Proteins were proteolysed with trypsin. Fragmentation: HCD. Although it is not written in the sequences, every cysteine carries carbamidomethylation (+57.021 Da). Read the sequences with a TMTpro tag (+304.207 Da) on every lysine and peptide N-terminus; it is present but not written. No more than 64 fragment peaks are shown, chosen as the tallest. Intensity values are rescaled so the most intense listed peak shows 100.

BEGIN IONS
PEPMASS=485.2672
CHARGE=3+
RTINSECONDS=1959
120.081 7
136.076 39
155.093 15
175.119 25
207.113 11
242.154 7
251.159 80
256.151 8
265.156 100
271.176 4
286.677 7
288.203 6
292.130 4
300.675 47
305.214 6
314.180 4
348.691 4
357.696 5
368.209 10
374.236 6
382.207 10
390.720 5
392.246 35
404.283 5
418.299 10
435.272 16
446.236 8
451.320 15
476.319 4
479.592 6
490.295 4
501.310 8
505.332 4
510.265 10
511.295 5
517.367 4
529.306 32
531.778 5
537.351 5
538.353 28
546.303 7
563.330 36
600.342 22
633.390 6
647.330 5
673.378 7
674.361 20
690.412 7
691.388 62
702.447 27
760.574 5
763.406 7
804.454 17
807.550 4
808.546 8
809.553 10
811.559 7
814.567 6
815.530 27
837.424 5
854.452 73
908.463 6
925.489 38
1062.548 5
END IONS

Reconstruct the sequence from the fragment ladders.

The precursor has m/z 485.2672 and charge 3+, which gives a neutral mass of 1452.780 Da.

y series, read from the C-terminus, starting from water plus a proton (19.018):
y1 175.119: +156.101 = R
y2 288.203: +113.084 = L/I
y3 435.272: +147.069 = F
y4 563.330: +128.058 = Q
y5 691.388: +128.058 = Q
y6 854.452: +163.064 = Y
y7 925.489: +71.037 = A
y8 1062.548: +137.059 = H
Between the last y ion and the whole peptide (MH+): 391.24 = S with the terminal +304.21

The b series is read from the N-terminus and starts from a proton (1.007):
b1 392.246: +391.239 = S with the terminal +304.21
b2 529.306: +137.060 = H
b3 600.342: +71.036 = A
b4 763.406: +163.064 = Y

For the matched peptide, SHAYQQFLR, the calculated mass is 1452.780 Da. These steps cannot tell L from I.

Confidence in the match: 99%
Assignments: 120.081 = imm. F, 136.076 = imm. Y, 175.119 = y1, 256.151 = b2-H2O²⁺, 265.156 = b2²⁺, 271.176 = y2-NH3, 288.203 = y2, 292.130 = int(YQ), 300.675 = b3²⁺, 305.214 = whole tag, 382.207 = b4²⁺, 392.246 = b1, 435.272 = y3, 446.236 = b5²⁺, 479.592 = prec-NH3³⁺, 501.310 = a2, 510.265 = b6²⁺, 511.295 = b2-H2O, 529.306 = b2, 531.778 = y8²⁺, 546.303 = y4-NH3, 563.330 = y4, 600.342 = b3, 674.361 = y5-NH3, 691.388 = y5, 763.406 = b4, 837.424 = y6-NH3, 854.452 = y6, 908.463 = y7-NH3, 925.489 = y7, 1062.548 = y8